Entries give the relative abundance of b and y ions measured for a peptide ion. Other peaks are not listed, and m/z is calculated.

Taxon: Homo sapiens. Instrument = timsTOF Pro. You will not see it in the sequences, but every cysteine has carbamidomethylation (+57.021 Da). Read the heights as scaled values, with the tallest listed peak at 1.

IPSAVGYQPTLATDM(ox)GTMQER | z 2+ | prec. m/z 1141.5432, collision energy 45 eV
- ion 369.2133: 0.59 b4
- ion 468.2816: 0.48 b5
- ion 525.3031: 0.58 b6
- ion 688.3665: 0.66 b7
- ion 721.3298: 0.71 y6
- ion 816.4250: 0.46 b8
- ion 868.3652: 0.71 y7
- ion 983.3921: 0.40 y8
- ion 1084.4398: 0.52 y9
- ion 1127.6095: 0.60 b11
- ion 1155.4769: 0.36 y10
- ion 1268.5609: 1.00 y11
- ion 1466.6614: 0.76 y13

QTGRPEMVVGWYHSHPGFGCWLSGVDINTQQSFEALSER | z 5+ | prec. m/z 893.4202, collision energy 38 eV
- ion 391.1936: 0.52 y3
- ion 450.2238: 0.91 b8²⁺
- ion 499.7580: 0.55 b9²⁺
- ion 504.2776: 0.56 y4
- ion 575.3148: 0.57 y5
- ion 648.3149: 0.48 y11²⁺
- ion 669.3315: 0.48 b6
- ion 704.3574: 0.06 y6
- ion 705.3364: 0.39 y12²⁺
- ion 761.8784: 0.38 y13²⁺
- ion 814.8856: 0.68 b14²⁺
- ion 851.4258: 1.00 y7
- ion 931.9414: 0.70 b16²⁺
- ion 938.4578: 0.53 y8
- ion 960.4521: 0.06 b17²⁺
- ion 998.5088: 0.48 b9
- ion 1033.9863: 0.36 b18²⁺
- ion 1066.5164: 0.28 y9
- ion 1142.5123: 0.70 b20²⁺
- ion 1194.5750: 0.20 y10
- ion 1235.5520: 0.65 b21²⁺
- ion 1292.0941: 0.45 b22²⁺
- ion 1295.6227: 0.46 y11
- ion 1637.7766: 0.28 y14

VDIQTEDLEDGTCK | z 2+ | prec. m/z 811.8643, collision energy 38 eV
- ion 307.1435: 0.52 y2
- ion 328.1867: 0.56 b3
- ion 408.1911: 0.42 y3
- ion 456.2453: 0.52 b4
- ion 465.2126: 0.70 y4
- ion 557.2930: 0.81 b5
- ion 580.2396: 0.87 y5
- ion 686.3356: 0.43 b6
- ion 709.2821: 1.00 y6
- ion 801.3625: 0.30 b7
- ion 822.3662: 0.70 y7
- ion 937.3931: 0.56 y8
- ion 1043.4891: 0.40 b9
- ion 1066.4358: 1.00 y9
- ion 1167.4834: 0.95 y10
- ion 1295.5420: 0.41 y11
- ion 1408.6261: 0.17 y12
- ion 1523.6530: 0.34 y13

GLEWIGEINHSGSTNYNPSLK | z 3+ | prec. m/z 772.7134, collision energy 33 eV
- ion 444.2816: 0.80 y4
- ion 468.7429: 0.62 y8²⁺
- ion 486.2347: 0.49 b4
- ion 599.3188: 0.08 b5
- ion 709.8366: 0.46 y13²⁺
- ion 721.3879: 0.35 y6
- ion 766.3786: 1.00 y14²⁺
- ion 835.4308: 0.59 y7
- ion 859.4106: 0.77 y16²⁺
- ion 915.9527: 0.71 y17²⁺
- ion 1008.9923: 0.53 y18²⁺
- ion 1012.5098: 0.52 b9
- ion 1023.5106: 0.65 y9
- ion 1073.5137: 0.66 y19²⁺
- ion 1167.5641: 0.24 y11
- ion 1380.6543: 0.06 b13

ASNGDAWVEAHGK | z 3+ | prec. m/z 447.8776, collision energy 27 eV
- ion 341.1932: 0.56 y3
- ion 412.2303: 0.34 y4
- ion 516.2049: 0.27 b6
- ion 541.2729: 1.00 y5
- ion 640.3413: 0.43 y6
- ion 826.4206: 0.37 y7
- ion 897.4577: 0.21 y8
- ion 1012.4847: 0.24 y9
- ion 1069.5061: 0.26 y10

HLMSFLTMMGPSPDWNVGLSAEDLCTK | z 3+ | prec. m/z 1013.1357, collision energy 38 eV
- ion 481.2354: 1.00 b8²⁺
- ion 521.2752: 0.43 y4
- ion 636.3021: 0.40 y5
- ion 653.8190: 0.53 y12²⁺
- ion 667.3087: 0.45 b12²⁺
- ion 729.3752: 0.55 b6
- ion 765.3447: 0.49 y6
- ion 830.4229: 0.63 b7
- ion 836.3818: 0.05 y7
- ion 852.8985: 0.38 y15²⁺
- ion 923.4097: 0.48 b16²⁺
- ion 923.4139: 0.48 y8
- ion 961.4634: 0.28 b8
- ion 972.9439: 0.59 b17²⁺
- ion 973.4517: 0.76 y18²⁺
- ion 1038.9719: 0.73 y19²⁺
- ion 1092.5039: 0.46 b9
- ion 1093.5194: 0.56 y10
- ion 1104.4922: 0.58 y20²⁺
- ion 1149.5254: 0.37 b10
- ion 1192.5878: 0.35 y11
- ion 1211.5580: 0.42 y22²⁺
- ion 1333.6101: 0.12 b12
- ion 1394.1284: 0.20 y25²⁺
- ion 1446.1472: 0.46 b26²⁺
- ion 1704.7898: 0.33 y15

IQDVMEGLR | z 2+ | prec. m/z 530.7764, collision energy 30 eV
- ion 345.2245: 0.69 y3
- ion 474.2671: 0.46 y4
- ion 605.3076: 1.00 y5
- ion 704.3760: 0.49 y6
- ion 716.3284: 0.36 b6
- ion 819.4029: 0.69 y7
- ion 947.4615: 0.38 y8

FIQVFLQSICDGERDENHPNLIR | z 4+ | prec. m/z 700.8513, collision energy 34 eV
- ion 389.2183: 0.43 b3
- ion 432.2459: 0.73 y7²⁺
- ion 488.2867: 0.38 b4
- ion 496.7672: 0.60 y8²⁺
- ion 612.3828: 0.44 y5
- ion 632.3312: 0.47 y10²⁺
- ion 635.3552: 0.22 b5
- ion 725.3633: 0.84 y12²⁺
- ion 748.4392: 0.29 b6
- ion 749.4417: 0.50 y6
- ion 847.4219: 0.58 b14²⁺
- ion 862.8921: 0.45 y14²⁺
- ion 863.4846: 0.69 y7
- ion 919.4341: 0.12 y15²⁺
- ion 962.9501: 1.00 y16²⁺
- ion 992.5272: 0.77 y8
- ion 1026.9794: 0.77 y17²⁺
- ion 1083.5215: 0.57 y18²⁺
- ion 1107.5542: 0.26 y9
- ion 1157.0557: 0.16 y19²⁺

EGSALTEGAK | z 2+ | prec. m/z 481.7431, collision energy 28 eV
- ion 404.2140: 0.37 y4
- ion 505.2617: 1.00 y5
- ion 618.3457: 0.61 y6
- ion 689.3828: 0.91 y7
- ion 776.4149: 0.47 y8
- ion 833.4363: 0.55 y9

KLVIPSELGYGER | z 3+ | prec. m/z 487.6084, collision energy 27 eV
- ion 341.2547: 0.18 b3
- ion 361.1830: 0.20 y3
- ion 454.3388: 0.30 b4
- ion 455.7169: 0.21 y8²⁺
- ion 524.2463: 0.69 y4
- ion 551.3915: 0.14 b5
- ion 581.2678: 1.00 y5
- ion 638.4236: 0.16 b6
- ion 694.3519: 0.22 y6
- ion 767.4662: 0.34 b7
- ion 823.3945: 0.15 y7
- ion 880.5502: 0.17 b8
- ion 910.4265: 0.10 y8
- ion 937.5717: 0.12 b9